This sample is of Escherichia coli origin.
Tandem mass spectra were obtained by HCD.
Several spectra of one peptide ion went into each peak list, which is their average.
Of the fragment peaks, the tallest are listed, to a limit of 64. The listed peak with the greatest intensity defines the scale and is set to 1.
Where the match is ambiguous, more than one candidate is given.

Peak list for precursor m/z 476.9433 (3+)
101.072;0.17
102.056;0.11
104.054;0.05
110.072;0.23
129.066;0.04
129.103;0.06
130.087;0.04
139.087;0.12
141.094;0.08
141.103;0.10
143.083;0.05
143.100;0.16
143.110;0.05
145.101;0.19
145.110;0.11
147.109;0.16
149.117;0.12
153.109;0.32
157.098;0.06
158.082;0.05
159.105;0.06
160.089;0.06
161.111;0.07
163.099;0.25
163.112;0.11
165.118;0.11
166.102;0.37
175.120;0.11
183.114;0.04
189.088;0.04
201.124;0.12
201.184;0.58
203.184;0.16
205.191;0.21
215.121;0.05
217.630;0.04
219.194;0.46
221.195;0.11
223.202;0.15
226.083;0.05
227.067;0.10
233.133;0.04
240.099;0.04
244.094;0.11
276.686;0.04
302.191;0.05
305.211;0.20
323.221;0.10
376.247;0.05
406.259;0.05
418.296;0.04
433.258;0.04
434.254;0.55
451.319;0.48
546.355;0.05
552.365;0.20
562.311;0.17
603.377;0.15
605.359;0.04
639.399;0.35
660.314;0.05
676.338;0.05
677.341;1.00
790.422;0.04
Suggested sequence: (+304.21)-EQDISTK(+304.21)
Confidence: very high, 99%
PTMs: an iTRAQ 8-plex tag on the N-terminus and an iTRAQ 8-plex tag on K7
Chemical formula: C47[13C]14H105N15[15N]2O21
Share of listed intensity explained: 36%
Species: Escherichia coli
Peak identities: b3 (677.341); b1 (434.254); y1 (451.319); y3 (639.399); y2 (552.365); intact tag (305.211); b2 (562.311); imm. Q (101.072); imm. E (102.056); a1 (406.259); b3-NH3 (660.314); y2^2 (276.686); b4 (790.422)